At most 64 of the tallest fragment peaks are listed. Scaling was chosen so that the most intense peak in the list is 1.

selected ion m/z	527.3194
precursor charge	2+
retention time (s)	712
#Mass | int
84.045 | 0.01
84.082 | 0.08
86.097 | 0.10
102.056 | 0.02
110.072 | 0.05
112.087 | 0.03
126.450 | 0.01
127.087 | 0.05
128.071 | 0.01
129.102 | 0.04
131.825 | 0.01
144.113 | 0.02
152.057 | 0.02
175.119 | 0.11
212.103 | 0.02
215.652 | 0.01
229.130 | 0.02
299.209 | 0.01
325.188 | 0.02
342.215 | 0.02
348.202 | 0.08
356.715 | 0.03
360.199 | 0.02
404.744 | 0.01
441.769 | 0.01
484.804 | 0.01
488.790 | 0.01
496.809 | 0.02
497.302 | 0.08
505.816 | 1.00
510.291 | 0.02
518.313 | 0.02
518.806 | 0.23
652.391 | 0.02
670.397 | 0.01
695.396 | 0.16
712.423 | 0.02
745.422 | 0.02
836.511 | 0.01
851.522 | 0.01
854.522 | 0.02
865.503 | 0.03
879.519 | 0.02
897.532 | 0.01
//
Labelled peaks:
m/z 84.05: immonium Q-NH3
m/z 86.10: immonium L/I
m/z 112.09: immonium R-NH3
m/z 144.11: a1
m/z 175.12: y1
m/z 212.10: b2-NH3
m/z 229.13: b2
m/z 325.19: b3-NH3
m/z 342.22: b3
m/z 348.20: y6-NH3^2
m/z 356.72: y6^2
m/z 360.20: y3
m/z 404.74: y7-NH3^2
m/z 441.77: y8^2
m/z 518.31: parent-H2O^2
m/z 518.81: parent-NH3^2
m/z 695.40: y6-NH3
m/z 712.42: y6
m/z 851.52: a8
m/z 865.50: y8-NH3
m/z 879.52: b8
First choice: K(+43.01)GLPVRGQR (likely); else (+43.01)-KGLPVRGQR (unlikely)
Source protein: Small ribosomal subunit protein uS13 (rpsM, A0A0S4KUC8) | Protein's organism: Candidatus Nitrospira

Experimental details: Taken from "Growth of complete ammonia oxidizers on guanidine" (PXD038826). The sample is from Candidatus Nitrospira inopinata. Proteins were cut into peptides with trypsin. The spectra come from Q Exactive HF, and fragmentation was by HCD.